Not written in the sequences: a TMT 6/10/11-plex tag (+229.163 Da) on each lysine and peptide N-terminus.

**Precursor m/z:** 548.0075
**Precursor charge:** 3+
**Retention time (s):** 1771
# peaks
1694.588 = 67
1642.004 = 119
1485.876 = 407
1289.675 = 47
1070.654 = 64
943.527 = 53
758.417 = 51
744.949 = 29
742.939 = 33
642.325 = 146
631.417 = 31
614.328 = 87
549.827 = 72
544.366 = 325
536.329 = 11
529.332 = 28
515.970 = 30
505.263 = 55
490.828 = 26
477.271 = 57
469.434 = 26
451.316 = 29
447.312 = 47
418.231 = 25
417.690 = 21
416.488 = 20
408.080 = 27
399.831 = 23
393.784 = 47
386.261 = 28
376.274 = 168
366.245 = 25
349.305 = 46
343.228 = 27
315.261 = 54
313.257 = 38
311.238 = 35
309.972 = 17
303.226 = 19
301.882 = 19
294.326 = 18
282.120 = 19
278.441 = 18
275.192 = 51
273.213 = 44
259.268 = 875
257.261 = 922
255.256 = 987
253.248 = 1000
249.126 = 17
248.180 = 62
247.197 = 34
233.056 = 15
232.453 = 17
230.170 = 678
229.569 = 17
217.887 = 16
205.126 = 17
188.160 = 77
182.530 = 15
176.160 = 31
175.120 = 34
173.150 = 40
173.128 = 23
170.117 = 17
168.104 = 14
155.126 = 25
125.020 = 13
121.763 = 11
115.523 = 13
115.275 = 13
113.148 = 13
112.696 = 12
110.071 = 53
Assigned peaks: [(110.071, "immonium H"), (230.170, "cleaved tag"), (376.274, "y1"), (418.231, "b2"), (447.312, "y2"), (451.316, "y4^2"), (477.271, "a3"), (505.263, "b3"), (544.366, "y3"), (549.827, "b6^2"), (614.328, "a4"), (642.325, "b4"), (1642.004, "parent")]
Possible peptides:
- MGSHVKPAK	probable
PTMs: only the fixed ones
Chemical formula: C65[13C]12H131N16[15N]3O17S
Mass error: +0.1 ppm
Intensity explained: 24%
Species: Pisum sativum

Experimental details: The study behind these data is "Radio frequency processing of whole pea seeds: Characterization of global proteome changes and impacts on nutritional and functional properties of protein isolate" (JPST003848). Sample species: Lathyrus oleraceus subsp. oleraceus. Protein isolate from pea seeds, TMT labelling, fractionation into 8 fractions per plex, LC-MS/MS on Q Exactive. Sample conditions: material: seed protein isolate. Protease for the digest: trypsin. Spectra from Q Exactive.